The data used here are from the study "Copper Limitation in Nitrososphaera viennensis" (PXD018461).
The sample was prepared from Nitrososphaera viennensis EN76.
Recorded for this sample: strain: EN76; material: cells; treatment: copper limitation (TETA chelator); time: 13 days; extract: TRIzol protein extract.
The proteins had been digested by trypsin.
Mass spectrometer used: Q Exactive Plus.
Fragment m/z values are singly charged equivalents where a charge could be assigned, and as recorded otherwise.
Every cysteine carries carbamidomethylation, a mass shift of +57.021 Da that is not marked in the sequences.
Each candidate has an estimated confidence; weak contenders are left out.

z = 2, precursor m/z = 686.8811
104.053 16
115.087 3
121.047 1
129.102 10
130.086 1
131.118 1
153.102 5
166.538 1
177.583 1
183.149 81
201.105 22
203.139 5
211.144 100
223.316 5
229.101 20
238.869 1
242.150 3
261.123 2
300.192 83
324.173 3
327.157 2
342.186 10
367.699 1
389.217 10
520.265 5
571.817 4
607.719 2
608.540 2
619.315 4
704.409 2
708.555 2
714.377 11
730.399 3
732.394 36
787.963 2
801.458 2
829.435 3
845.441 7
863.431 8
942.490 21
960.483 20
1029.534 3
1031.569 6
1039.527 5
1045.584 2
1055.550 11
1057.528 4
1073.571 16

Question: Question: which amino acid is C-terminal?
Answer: Alanine, A.

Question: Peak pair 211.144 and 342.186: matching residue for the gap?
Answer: The step is 131.042; methionine (M) has residue mass 131.040 and matches it.

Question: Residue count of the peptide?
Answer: Peptide length = 12 residues.

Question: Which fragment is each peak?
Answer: b2+ (211.14), y3+ (300.19), a2+ (183.15), internal PYKETI (732.39), internal PM-CO (201.11), internal PM (229.10), b8+ (960.48), b9+ (1073.57), imm. M (104.05), b9-H2O+ (1055.55), internal PYK (389.22), b3+ (342.19), y9+ (1031.57), y2+ (203.14), b6+ (730.40), b3-H2O+ (324.17), internal PY (261.12)

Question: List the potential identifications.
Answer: IPMPYKETIPIA (prob. 99%)

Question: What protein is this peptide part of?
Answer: Heat-shock protein Hsp21 (hsp21, A0A060HNM8), residues 117 to 128.

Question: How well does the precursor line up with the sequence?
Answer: Theoretical m/z = 686.8809, thus error = +0.3 ppm.